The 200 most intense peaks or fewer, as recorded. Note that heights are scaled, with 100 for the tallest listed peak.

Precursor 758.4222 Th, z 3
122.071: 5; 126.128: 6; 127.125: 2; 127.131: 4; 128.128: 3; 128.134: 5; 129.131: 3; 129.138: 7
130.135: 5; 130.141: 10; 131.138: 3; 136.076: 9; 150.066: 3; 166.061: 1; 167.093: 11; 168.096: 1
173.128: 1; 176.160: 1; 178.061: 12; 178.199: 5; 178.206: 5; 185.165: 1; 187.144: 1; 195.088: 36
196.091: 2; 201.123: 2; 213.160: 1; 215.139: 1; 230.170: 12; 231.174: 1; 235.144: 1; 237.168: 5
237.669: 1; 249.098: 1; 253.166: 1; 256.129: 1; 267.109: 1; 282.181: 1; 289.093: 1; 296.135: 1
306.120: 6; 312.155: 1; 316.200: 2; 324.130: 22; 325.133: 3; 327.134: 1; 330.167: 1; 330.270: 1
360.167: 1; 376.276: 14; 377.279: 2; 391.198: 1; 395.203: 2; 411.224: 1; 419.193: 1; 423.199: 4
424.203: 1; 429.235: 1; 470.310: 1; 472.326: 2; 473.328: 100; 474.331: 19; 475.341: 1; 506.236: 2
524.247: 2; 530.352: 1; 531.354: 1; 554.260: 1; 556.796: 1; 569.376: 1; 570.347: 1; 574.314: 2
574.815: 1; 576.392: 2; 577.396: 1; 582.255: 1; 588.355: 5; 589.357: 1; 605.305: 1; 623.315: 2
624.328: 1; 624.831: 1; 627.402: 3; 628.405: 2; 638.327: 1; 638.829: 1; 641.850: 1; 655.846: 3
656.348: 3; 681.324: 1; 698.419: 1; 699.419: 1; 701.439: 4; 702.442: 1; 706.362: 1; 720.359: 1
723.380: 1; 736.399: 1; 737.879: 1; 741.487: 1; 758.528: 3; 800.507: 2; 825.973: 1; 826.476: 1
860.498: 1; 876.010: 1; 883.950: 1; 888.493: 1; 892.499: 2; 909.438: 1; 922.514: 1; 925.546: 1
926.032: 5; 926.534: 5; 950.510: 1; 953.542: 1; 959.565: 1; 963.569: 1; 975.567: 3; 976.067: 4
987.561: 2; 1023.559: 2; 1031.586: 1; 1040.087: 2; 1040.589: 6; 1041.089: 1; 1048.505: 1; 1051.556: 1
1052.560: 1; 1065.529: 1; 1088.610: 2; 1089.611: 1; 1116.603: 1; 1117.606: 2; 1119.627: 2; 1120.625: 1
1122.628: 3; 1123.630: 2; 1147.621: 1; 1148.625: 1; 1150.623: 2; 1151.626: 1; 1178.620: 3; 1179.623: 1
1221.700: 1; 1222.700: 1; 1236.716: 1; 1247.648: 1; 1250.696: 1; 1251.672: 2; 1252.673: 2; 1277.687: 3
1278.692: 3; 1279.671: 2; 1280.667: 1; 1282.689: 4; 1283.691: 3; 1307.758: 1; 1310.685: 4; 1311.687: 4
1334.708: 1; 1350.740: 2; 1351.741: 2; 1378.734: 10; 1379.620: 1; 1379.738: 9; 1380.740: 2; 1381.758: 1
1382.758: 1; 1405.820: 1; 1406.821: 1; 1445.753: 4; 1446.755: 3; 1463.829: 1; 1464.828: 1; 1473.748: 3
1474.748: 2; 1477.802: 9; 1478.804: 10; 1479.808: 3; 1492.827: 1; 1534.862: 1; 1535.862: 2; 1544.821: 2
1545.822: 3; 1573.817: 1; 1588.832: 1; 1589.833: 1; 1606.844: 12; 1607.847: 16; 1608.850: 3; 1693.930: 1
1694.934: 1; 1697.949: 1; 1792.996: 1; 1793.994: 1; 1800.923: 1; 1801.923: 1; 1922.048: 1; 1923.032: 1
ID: GHEVTVLRPSAYYVLDPK[TMT6plex] (confidence 99%)
PTMs: a TMT 6/10/11-plex tag on K18 | Formula: C102[13C]4H166N25[15N]O29 | Monoisotopic mass: 2272.2419 Da | Cleavages seen: 14 of 17 | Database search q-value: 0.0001 | Precursor neutral mass: 2272.245 Da | Order not fixed by the main ion series: G1-H2, P9-A11
Peak identities:
126.128,tag reporter
127.125,tag reporter
127.131,tag reporter
128.128,tag reporter
128.134,tag reporter
129.131,tag reporter
129.138,tag reporter
130.135,tag reporter
130.141,tag reporter
131.138,tag reporter
136.076,immonium Y
167.093,a2+
168.096,a2+ iso1
173.128,int(VT-CO)
185.165,int(VL-CO)
195.088,b2+
196.091,b2+ iso1
201.123,int(VT)
213.160,int(VL)
230.170,tag ion
231.174,tag ion iso1
237.168,y2++
237.669,y2++ iso1
249.098,int(HE-H2O)
256.129,int(PSA)
267.109,int(HE)
296.135,a3+
306.120,b3-H2O+
312.155,int(EVT-H2O)
324.130,b3+
325.133,b3+ iso1
327.134,int(YY)
330.167,int(EVT)
376.276,y1+
377.279,y1+ iso1
395.203,a4+
419.193,int(PSAY)
423.199,b4+
424.203,b4+ iso1
429.235,int(EVTV)
470.310,int(TVLR)
473.328,y2+
474.331,y2+ iso1
506.236,b5-H2O+
524.247,b5+
570.347,y3-H2O+
574.314,b11++
574.815,b11++ iso1
582.255,int(PSAYY)
588.355,y3+
589.357,y3+ iso1
605.305,b6-H2O+
623.315,b6+
655.846,b12++
656.348,b12++ iso1
681.324,int(PSAYYV)
701.439,y4+
702.442,y4+ iso1
736.399,b7+
800.507,y5+
825.973,y12++
826.476,y12++ iso1
892.499,b8+
926.032,y14++
926.534,y14++ iso1
963.569,y6+
975.567,y15++
976.067,y15++ iso1
1040.087,y16++
1119.627,a11+
1120.625,a11+ iso1
1147.621,b11+
1148.625,b11+ iso1
1282.689,a12+
1283.691,a12+ iso1
1310.685,b12+
1311.687,b12+ iso1
1445.753,a13+
1446.755,a13+ iso1
1473.748,b13+
1474.748,b13+ iso1
1800.923,b16+
1801.923,b16+ iso1

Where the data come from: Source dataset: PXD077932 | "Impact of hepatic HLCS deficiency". Source species: Mus musculus. Experimental condition: run type: fraction series; material: liver; genotype: Hlcs floxed; time: 24 h fasted; tmt mix: eGFP-injected control and iCre-injected Hlcs liver knockout; fraction: 1. Proteins were cut into peptides with trypsin. Instrument used: Orbitrap Fusion Lumos. Fragmentation used: HCD.